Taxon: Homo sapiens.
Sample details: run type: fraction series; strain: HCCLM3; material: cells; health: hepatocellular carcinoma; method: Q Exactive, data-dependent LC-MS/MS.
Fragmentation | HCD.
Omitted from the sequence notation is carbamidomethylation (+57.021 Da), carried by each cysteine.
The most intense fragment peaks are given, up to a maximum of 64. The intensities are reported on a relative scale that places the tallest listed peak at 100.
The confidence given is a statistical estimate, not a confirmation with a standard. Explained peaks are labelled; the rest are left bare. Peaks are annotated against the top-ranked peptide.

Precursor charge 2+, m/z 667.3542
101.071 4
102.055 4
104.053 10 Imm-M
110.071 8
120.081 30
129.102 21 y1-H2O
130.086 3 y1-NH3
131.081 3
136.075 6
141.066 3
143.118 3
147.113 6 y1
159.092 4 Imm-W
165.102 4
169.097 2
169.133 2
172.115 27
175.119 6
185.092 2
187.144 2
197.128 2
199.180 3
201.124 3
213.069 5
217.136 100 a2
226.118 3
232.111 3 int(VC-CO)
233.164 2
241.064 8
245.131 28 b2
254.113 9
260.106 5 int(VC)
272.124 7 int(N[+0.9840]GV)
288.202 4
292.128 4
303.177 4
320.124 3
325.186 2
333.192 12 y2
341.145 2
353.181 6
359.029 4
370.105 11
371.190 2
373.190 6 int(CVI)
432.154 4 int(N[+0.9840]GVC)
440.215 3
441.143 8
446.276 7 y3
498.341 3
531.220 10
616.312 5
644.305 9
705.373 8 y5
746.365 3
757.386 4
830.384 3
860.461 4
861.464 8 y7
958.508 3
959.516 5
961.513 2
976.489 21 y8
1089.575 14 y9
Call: MILN[+0.9840]GVCVIWK
Reliability: very high
Modified residues: deamidation on N4 | Elemental formula: C61H100N14O15S2 | Mass error: +0.3 ppm | Bond coverage: 7 of 10 | From protein: Core-binding factor subunit beta (CBFB, Q13951) | Residues: 101-111 | Taxon: Homo sapiens | Measured neutral mass: 1332.694 Da | Residues the ladder does not order: M1-I2, G5-V6, C7-V8